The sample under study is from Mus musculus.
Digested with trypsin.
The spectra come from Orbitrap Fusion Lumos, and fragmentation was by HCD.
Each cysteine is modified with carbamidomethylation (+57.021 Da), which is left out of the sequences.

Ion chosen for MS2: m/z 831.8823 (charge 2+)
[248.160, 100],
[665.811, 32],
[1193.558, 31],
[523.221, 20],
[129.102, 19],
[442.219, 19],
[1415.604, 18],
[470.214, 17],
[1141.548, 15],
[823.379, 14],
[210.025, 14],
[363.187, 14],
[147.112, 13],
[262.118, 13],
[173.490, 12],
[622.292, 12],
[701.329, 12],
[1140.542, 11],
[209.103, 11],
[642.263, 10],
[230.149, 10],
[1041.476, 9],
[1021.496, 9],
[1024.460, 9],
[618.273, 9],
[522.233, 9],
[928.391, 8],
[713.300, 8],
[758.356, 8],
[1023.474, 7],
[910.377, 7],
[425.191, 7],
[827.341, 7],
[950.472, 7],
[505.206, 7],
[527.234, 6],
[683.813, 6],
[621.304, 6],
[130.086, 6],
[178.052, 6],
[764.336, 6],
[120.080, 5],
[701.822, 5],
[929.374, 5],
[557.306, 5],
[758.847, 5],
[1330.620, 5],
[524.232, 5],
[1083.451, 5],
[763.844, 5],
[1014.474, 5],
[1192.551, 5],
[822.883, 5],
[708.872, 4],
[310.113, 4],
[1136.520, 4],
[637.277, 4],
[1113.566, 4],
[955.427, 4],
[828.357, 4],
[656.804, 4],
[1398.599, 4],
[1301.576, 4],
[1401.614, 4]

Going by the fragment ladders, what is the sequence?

Neutral mass 1661.750 Da (precursor m/z 831.8823, 2+).

y ladder, read from the C-terminal end, beginning with water plus a proton (19.018):
y1 147.112: +128.094 = K
y2 248.160: +101.048 = T
y3 363.187: +115.027 = maybe D
y4 523.221: +160.034 = C(+57.02)
y5 622.292: +99.071 = V
y(n) 950.472: +328.180 = residues left unassigned
y(n) 1021.496: +71.024 = A
y(n) 1136.520: +115.024 = D
y(n) 1193.558: +57.038 = G
y(n) 1330.620: +137.062 = H
Last y ion to MH+: 332.14 = residues left unassigned

Start at 1.007 (a proton) and follow the b series from the N-terminus:
b2 262.118: +261.111 = possibly F + N (order not shown)
b4 470.214: +208.096 = possibly A + H (order not shown)
b5 527.234: +57.020 = G
b6 642.263: +115.029 = D
b7 713.300: +71.037 = A
b8 827.341: +114.041 = N
b9 928.391: +101.050 = T
b10 1041.476: +113.085 = L/I
b11 1140.542: +99.066 = V
b13 1415.604: +275.062 = possibly C(+57.02) + D (order not shown)
Last b ion to whole peptide (MH+, less water): 229.14 = possibly K + T (order not shown)

b 262.118 plus y 1330.620 differs from the neutral mass plus two protons by 71.03 = A

These steps get as far as [gap 261.111]AHGDANTLVC[gap 115.027]TK, leaving the gaps open. Any L could be I.

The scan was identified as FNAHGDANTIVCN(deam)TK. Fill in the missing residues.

Gap 261.111 -> FN (261.111)
Gap 115.027 -> N(deam) (115.027)
Peptide mass: 1661.747 Da (calculated).

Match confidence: 0.99
Fragment annotation: y1 = 147.11, y2 = 248.16, y3 = 363.19, y4 = 523.22, y5 = 622.29, y8 = 950.47, y9 = 1021.50, y10 = 1136.52, y11 = 1193.56, y12 = 1330.62, y12++ = 665.81, y13++ = 701.33, y14++ = 758.36, b2 = 262.12, b4 = 470.21, b5 = 527.23, b6 = 642.26, b7 = 713.30, b8 = 827.34, b9 = 928.39, b10 = 1041.48, b11 = 1140.54, b13 = 1415.60, y1-H2O = 129.10, y1-NH3 = 130.09, y2-H2O = 230.15, y4-H2O = 505.21, y12-H2O++ = 656.80, b9-H2O = 910.38, b10-H2O = 1023.47, b10-NH3 = 1024.46, b13-NH3 = 1398.60, a4 = 442.22, precursor-H2O++ = 822.88, precursor-NH3++ = 823.38, internal AH = 209.10, internal HGD = 310.11, imm F = 120.08, b11 M+1 = 1141.55